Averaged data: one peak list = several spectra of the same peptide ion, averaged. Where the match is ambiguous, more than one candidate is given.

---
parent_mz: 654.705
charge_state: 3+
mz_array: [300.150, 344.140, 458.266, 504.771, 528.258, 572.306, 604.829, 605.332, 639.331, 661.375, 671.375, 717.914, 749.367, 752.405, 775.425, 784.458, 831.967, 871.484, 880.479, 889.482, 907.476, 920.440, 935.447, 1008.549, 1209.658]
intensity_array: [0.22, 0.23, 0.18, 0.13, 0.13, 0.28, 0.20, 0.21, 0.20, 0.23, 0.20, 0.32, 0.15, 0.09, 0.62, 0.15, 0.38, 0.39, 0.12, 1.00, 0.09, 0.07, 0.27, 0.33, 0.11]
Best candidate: ALDLDLLSIHSLVNPSVR, probability 99%
Intensity explained: 84% | Cleavages seen: 12 of 17
Matched peaks: 889.482 y16^2, 775.425 y14^2, 871.484 y8, 831.967 y15^2, 1008.549 y9, 717.914 y13^2, 572.306 y5, 661.375 y12^2, 344.140 int DLD, 300.150 b3, 605.332 y11^2 M+1, 604.829 y11^2, 671.375 y6, 458.266 y4, 784.458 y7, 528.258 b5, 504.771 y9^2, 880.479 y16-H2O^2

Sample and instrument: The sample derives from Zea mays. Fragmentation type: CID.